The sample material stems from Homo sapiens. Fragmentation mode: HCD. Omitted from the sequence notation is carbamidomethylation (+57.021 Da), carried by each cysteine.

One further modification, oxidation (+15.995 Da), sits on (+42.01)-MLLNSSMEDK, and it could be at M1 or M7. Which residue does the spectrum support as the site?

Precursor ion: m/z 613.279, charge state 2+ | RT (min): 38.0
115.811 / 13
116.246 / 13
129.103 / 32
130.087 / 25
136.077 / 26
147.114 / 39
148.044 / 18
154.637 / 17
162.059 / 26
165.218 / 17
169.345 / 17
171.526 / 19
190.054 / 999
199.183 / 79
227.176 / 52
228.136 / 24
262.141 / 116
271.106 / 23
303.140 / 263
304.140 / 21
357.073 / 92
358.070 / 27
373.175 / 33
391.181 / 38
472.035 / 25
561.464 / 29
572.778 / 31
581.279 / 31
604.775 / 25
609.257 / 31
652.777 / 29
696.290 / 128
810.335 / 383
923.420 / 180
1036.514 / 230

Take b1 at 190.054, b2 at 303.140 and y7 at 810.335: this evidence fits M1 and not M7. site: M1 | peptide: (+42.01)-M(+15.99)LLNSSMEDK.

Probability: 99%
Marked peaks:
mz,ion
190.054,b1
810.335,y7
303.140,b2
1036.514,y9
923.420,y8
696.290,y6
262.141,y2
199.183,LL-CO internal
227.176,LL internal
147.114,y1
391.181,y3
373.175,y3-H2O
129.103,y1-H2O
609.257,y5
581.279,p-CH4SO^2+
162.059,a1
604.775,p-NH3^2+
130.087,y1-NH3
228.136,LN internal